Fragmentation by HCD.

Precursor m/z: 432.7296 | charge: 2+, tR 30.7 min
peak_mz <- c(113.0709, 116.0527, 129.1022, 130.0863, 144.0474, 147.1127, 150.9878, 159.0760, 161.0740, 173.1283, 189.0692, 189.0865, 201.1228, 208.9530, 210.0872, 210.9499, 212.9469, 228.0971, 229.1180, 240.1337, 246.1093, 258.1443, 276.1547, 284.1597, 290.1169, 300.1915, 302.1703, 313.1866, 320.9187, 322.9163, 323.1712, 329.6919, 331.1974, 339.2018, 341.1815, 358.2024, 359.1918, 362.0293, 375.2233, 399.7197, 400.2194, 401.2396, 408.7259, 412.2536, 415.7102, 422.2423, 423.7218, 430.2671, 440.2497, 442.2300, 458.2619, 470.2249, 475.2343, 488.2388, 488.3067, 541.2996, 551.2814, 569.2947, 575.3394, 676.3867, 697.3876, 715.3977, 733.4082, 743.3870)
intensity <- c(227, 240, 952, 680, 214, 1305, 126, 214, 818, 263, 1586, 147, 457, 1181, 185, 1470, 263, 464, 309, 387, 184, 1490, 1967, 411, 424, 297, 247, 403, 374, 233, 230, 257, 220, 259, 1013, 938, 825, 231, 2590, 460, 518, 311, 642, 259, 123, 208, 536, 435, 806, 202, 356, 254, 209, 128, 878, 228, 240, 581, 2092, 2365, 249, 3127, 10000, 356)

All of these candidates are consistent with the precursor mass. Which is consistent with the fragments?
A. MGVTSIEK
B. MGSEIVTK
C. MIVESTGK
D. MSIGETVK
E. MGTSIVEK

E
Ion types: b and y; matched: 5 for A, 4 for B, 2 for C, 2 for D and 9 for E.

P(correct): 0.99
Fragment annotation: 147.11 y1 | 276.15 y2 | 375.22 y3 | 488.31 y4 | 575.34 y5 | 676.39 y6 | 733.41 y7 | 189.07 b2 | 290.12 b3 | 129.10 y1-H2O | 130.09 y1-NH3 | 258.14 y2-H2O | 329.69 y6-H2O²⁺ | 715.40 y7-H2O | 161.07 a2 | 423.72 prec-H2O²⁺ | 159.08 internal GT | 173.13 internal SI-CO | 189.09 internal TS | 201.12 internal SI | 228.10 internal GTS-H2O | 229.12 internal VE | 246.11 internal GTS | 284.16 internal TSI-H2O | 300.19 internal SIV | 302.17 internal TSI | 359.19 internal GTSI | 401.24 internal TSIV